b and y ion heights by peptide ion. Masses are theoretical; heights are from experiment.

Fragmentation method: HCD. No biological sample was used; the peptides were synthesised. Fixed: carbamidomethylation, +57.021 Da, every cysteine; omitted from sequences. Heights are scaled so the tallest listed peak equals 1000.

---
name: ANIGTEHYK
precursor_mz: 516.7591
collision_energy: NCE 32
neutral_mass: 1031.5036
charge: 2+
mz: [147.113, 186.087, 299.171, 310.176, 339.166, 424.219, 447.235, 481.241, 576.278, 677.325, 734.347, 847.431]
intensity: [271, 1000, 47, 140, 31, 98, 144, 72, 96, 175, 993, 396]
label: ["y1", "b2", "b3", "y2", "y5^2", "y7^2", "y3", "y8^2", "y4", "y5", "y6", "y7"]

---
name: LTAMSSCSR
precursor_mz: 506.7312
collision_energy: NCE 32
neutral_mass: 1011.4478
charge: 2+
mz: [175.119, 215.139, 262.151, 286.176, 364.147, 422.182, 450.189, 509.214, 596.246, 727.286, 798.323, 899.371]
intensity: [62, 245, 23, 55, 26, 31, 11, 157, 678, 485, 1000, 307]
label: ["y1", "b2", "y2", "b3", "y6^2", "y3", "y8^2", "y4", "y5", "y6", "y7", "y8"]

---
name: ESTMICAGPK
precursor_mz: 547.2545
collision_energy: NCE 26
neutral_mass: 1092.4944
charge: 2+
mz: [147.113, 217.082, 244.166, 301.187, 318.130, 323.173, 372.224, 388.693, 439.217, 449.170, 482.733, 532.255, 562.254, 645.339, 776.379, 877.427, 964.459]
intensity: [10, 94, 61, 118, 61, 22, 112, 102, 107, 20, 22, 905, 7, 1000, 361, 268, 43]
label: ["y1", "b2", "y2", "y3", "b3", "y6^2", "y4", "y7^2", "y8^2", "b4", "y9^2", "y5", "b5", "y6", "y7", "y8", "y9"]

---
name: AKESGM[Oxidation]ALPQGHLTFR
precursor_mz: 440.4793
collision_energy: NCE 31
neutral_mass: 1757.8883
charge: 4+
mz: [175.119, 200.139, 310.639, 319.175, 322.187, 329.182, 337.193, 346.158, 365.703, 423.235, 429.733, 473.235, 478.259, 534.801, 536.319, 570.320, 620.271, 691.308, 730.399, 858.458, 955.511]
intensity: [70, 38, 100, 77, 30, 10, 47, 32, 41, 130, 73, 80, 1000, 28, 125, 23, 120, 327, 439, 137, 60]
label: ["y1", "b2", "b6^2", "y8^3", "y2", "b3", "y5^2", "b7^2", "y6^2", "y3", "y7^2", "b5", "y8^2", "y9^2", "y4", "y10^2", "b6", "b7", "y6", "y7", "y8"]

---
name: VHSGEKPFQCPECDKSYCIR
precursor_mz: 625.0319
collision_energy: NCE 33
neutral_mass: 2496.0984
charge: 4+
mz: [175.119, 237.135, 288.203, 306.152, 319.666, 324.167, 368.193, 381.188, 413.716, 441.727, 448.234, 471.229, 510.231, 551.244, 585.772, 611.297, 615.766, 638.326, 663.299, 664.292, 698.329, 698.819, 725.320, 744.307, 754.331, 800.017, 808.337, 826.424, 836.348, 881.871, 930.397, 941.451, 1101.482, 1327.577, 1487.608]
intensity: [77, 1000, 33, 49, 14, 103, 23, 15, 95, 21, 137, 18, 62, 157, 65, 247, 48, 49, 74, 412, 569, 43, 134, 255, 917, 62, 89, 99, 33, 110, 631, 82, 76, 138, 29]
label: ["y1", "b2", "y2", "y4^2", "b6^2", "b3", "b7^2", "b4", "y6^2", "b8^2", "y3", "y7^2", "b5", "y8^2", "b10^2", "y4", "y9^2", "b6", "y15^3", "y10^2", "y5", "b12^2", "y17^3", "y11^2", "y18^3", "y19^3", "y12^2", "y6", "b14^2", "y13^2", "y14^2", "y7", "y8", "y10", "y11"]

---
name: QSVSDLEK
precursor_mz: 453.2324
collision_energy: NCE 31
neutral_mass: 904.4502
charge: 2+
mz: [147.113, 216.098, 276.155, 315.166, 345.687, 389.239, 402.198, 504.266, 591.298, 690.367, 759.352, 777.399]
intensity: [309, 48, 191, 6, 22, 275, 4, 210, 1000, 260, 31, 140]
label: ["y1", "b2", "y2", "b3", "y6^2", "y3", "b4", "y4", "y5", "y6", "b7", "y7"]

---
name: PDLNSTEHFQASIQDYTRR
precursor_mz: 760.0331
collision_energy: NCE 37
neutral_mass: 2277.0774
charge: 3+
mz: [175.119, 213.087, 298.169, 326.171, 440.214, 527.246, 555.289, 595.331, 619.318, 692.852, 710.358, 761.381, 825.903, 838.417, 876.427, 919.943, 976.964, 1033.506, 1038.533, 1091.020]
intensity: [504, 1000, 161, 150, 57, 31, 49, 271, 118, 243, 63, 355, 77, 52, 157, 244, 209, 146, 46, 157]
label: ["y1", "b2", "y4^2", "b3", "b4", "b5", "y9^2", "y4", "y10^2", "y11^2", "y5", "y12^2", "y13^2", "y6", "y14^2", "y15^2", "y16^2", "y17^2", "y8", "y18^2"]

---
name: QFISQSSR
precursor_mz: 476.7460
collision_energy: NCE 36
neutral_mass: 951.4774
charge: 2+
mz: [175.119, 239.124, 262.151, 276.134, 349.183, 389.218, 477.242, 564.274, 677.358, 824.426]
intensity: [133, 6, 53, 61, 194, 15, 179, 1000, 653, 109]
label: ["y1", "y4^2", "y2", "b2", "y3", "b3", "y4", "y5", "y6", "y7"]

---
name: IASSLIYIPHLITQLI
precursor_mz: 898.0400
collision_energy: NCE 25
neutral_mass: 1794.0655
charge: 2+
mz: [132.102, 185.128, 245.186, 272.160, 359.193, 373.245, 472.277, 474.292, 585.361, 711.921, 748.424, 775.951, 837.519, 861.508, 934.572, 1047.656, 1095.620, 1210.719, 1321.788, 1323.803, 1422.836, 1436.888, 1523.920, 1550.894, 1610.952]
intensity: [95, 316, 296, 145, 410, 90, 735, 86, 289, 54, 365, 213, 85, 170, 1000, 386, 123, 934, 174, 558, 63, 93, 46, 113, 51]
label: ["y1", "b2", "y2", "b3", "b4", "y3", "b5", "y4", "b6", "b13^2", "b7", "b14^2", "y7", "b8", "y8", "y9", "b10", "y10", "b12", "y11", "b13", "y12", "y13", "b14", "y14"]

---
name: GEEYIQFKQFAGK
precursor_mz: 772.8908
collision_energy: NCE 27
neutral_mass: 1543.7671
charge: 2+
mz: [147.113, 187.071, 204.134, 275.171, 316.114, 422.240, 479.177, 550.298, 592.261, 615.338, 678.393, 679.859, 825.462, 953.520, 1066.604]
intensity: [917, 750, 838, 354, 969, 479, 591, 489, 415, 622, 482, 346, 635, 1000, 464]
label: ["y1", "b2", "y2", "y3", "b3", "y4", "b4", "y5", "b5", "y10^2", "y6", "y11^2", "y7", "y8", "y9"]

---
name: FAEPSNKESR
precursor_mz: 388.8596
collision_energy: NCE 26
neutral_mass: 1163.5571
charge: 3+
mz: [175.119, 219.113, 262.151, 317.169, 348.155, 360.685, 391.194, 409.212, 473.733, 509.252, 519.289, 633.331, 720.363, 817.416]
intensity: [54, 159, 105, 23, 18, 50, 104, 1000, 114, 445, 44, 40, 49, 147]
label: ["y1", "b2", "y2", "y5^2", "b3", "y6^2", "y3", "y7^2", "y8^2", "y9^2", "y4", "y5", "y6", "y7"]

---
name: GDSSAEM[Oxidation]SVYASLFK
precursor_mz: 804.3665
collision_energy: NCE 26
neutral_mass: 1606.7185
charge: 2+
mz: [147.113, 173.056, 260.088, 294.181, 347.120, 407.265, 418.157, 494.297, 531.270, 547.199, 565.334, 595.792, 631.310, 674.826, 694.235, 718.342, 728.398, 781.267, 827.466, 880.335, 914.498, 1043.399, 1061.534, 1114.436, 1190.576, 1201.468, 1261.613, 1314.552, 1348.645, 1435.677, 1461.620]
intensity: [171, 78, 141, 729, 73, 126, 143, 378, 56, 121, 537, 98, 68, 138, 106, 82, 1000, 50, 311, 64, 806, 34, 585, 21, 717, 25, 360, 44, 71, 28, 32]
label: ["y1", "b2", "b3", "y2", "b4", "y3", "b5", "y4", "y9^2", "b6", "y5", "y10^2", "y11^2", "y12^2", "b7", "y13^2", "y6", "b8", "y7", "b9", "y8", "b10", "y9", "b11", "y10", "b12", "y11", "b13", "y12", "y13", "b14"]

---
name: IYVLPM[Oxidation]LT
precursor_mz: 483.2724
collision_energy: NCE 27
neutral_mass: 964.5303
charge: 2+
mz: [120.066, 233.150, 277.155, 376.223, 380.185, 477.238, 489.307, 586.360, 590.322, 733.395, 846.479]
intensity: [344, 227, 830, 579, 45, 1000, 248, 216, 70, 365, 62]
label: ["y1", "y2", "b2", "b3", "y3", "y4", "b4", "b5", "y5", "b6", "b7"]

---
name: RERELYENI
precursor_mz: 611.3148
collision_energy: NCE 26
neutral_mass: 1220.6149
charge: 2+
mz: [132.102, 246.145, 286.151, 424.225, 442.252, 488.746, 545.767, 571.295, 936.479, 1065.521]
intensity: [55, 213, 258, 83, 192, 1000, 487, 107, 217, 103]
label: ["y1", "y2", "b2", "b6^2", "b3", "b7^2", "b8^2", "b4", "y7", "y8"]